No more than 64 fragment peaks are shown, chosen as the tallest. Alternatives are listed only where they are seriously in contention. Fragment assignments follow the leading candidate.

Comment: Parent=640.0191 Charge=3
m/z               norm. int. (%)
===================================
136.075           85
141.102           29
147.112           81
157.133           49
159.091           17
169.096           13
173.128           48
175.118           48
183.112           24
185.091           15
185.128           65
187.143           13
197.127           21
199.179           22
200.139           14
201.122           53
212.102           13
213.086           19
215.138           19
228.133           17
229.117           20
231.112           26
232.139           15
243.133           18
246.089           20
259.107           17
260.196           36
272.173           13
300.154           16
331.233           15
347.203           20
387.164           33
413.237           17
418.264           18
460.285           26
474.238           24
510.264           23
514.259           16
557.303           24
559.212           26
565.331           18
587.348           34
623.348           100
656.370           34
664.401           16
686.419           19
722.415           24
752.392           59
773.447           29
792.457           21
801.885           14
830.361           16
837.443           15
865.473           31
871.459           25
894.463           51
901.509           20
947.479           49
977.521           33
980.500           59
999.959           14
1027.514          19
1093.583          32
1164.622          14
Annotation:
- y1 +K, 147.112
- y2 +L, 260.196
- y3 +A, 331.233
- y4 +S, 418.264
- y5 +F, 565.331
- y6 +V, 664.401
- y7 +Q, 792.457
- b10, 1027.514
- b10^2, 514.259
- y4-NH3^2, 201.122
Interpretation: KDADREIAAGVQVFSALK
Estimated probability: 90%
Mods: none; Chemical formula: C84H140N24O27; Calculated mass: 1917.0320 Da; Mass error: +1.8 ppm; Intensity explained: 16%; Bond coverage: 8 of 17; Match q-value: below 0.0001

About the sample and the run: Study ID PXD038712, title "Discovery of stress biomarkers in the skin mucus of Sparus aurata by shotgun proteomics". Origin (species): Sparus aurata. Digestion of the proteins employed trypsin. Instrument of acquisition: Q Exactive.